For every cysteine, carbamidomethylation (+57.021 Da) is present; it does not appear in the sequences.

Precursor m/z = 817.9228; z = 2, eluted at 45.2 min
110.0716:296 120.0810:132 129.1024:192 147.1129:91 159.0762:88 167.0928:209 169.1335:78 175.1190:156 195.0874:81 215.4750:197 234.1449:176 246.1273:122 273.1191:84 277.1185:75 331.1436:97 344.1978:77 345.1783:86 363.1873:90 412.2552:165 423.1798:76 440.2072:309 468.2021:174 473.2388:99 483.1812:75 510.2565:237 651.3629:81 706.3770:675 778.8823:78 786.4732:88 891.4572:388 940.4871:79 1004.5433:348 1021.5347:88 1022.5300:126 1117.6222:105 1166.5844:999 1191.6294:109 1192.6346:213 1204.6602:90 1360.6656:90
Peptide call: SATGNSILGQPVFESK
Confidence: 99%
Competing matches: none
Formula: C71H115N19O25 | Precursor error: -0.1 ppm | Explained intensity: 45% | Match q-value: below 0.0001 | Species: Homo sapiens | Observed mass: 1633.831 Da | Order not fixed by the main ion series: S1-A2, T3-N5, G9-Q10, P11-V12
Annotated peaks: 147.1129 y1 | 234.1449 y2 | 363.1873 y3 | 510.2565 y4 | 706.3770 y6 | 891.4572 y8 | 1004.5433 y9 | 1117.6222 y10 | 1204.6602 y11 | 159.0762 b2 | 129.1024 y1-H2O | 345.1783 y3-H2O | 273.1191 int TGN | 344.1978 int PVF | 412.2552 int ILGQ | 473.2388 int PVFE | 120.0810 imm. F

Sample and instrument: Sample conditions: material: SDS-PAGE gel band of immunoprecipitate; treatment: immunoprecipitation with monoclonal antibody; extract: antibody pull-down, in-gel digest. Proteins were subjected to digestion with trypsin. Ion dissociation was performed by HCD.